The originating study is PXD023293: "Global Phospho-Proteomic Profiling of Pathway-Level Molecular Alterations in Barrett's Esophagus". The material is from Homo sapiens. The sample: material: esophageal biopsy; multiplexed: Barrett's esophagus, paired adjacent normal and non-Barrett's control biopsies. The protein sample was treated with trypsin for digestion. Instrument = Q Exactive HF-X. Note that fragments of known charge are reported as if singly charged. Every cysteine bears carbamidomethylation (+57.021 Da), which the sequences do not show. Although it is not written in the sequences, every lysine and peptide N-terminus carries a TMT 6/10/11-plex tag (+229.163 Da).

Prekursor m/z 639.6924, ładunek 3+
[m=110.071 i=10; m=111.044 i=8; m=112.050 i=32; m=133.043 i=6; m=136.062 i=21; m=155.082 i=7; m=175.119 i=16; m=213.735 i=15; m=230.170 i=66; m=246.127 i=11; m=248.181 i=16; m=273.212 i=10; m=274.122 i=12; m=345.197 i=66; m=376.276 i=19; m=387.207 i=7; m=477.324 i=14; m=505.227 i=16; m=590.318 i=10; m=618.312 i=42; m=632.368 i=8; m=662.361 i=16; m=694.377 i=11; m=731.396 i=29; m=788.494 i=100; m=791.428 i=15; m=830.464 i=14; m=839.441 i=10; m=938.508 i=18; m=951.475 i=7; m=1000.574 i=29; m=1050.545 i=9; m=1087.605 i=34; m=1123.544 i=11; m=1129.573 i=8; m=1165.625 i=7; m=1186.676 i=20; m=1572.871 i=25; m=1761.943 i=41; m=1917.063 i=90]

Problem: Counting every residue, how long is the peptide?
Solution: 14 residues.

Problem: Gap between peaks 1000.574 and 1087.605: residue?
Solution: The residue matching the gap of 87.031 is serine (S), residue mass 87.032.

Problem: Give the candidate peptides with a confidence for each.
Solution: N[Deamidated]CIIVSPDAGGAKR [99%]

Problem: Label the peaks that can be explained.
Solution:
133.043,imm C(cam)
175.119,y1
230.170,tag ion
246.127,internal CI-CO
274.122,internal CI
345.197,b1
387.207,internal CII
505.227,b2
590.318,a3
618.312,b3
731.396,b4
788.494,y6
830.464,b5
1000.574,y8
1087.605,y9
1129.573,b8
1186.676,y10
1572.871,y13
1917.063,p

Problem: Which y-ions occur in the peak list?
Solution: y1, y6, y8, y9, y10 and y13.

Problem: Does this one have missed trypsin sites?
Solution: Uncut after K13; total 1.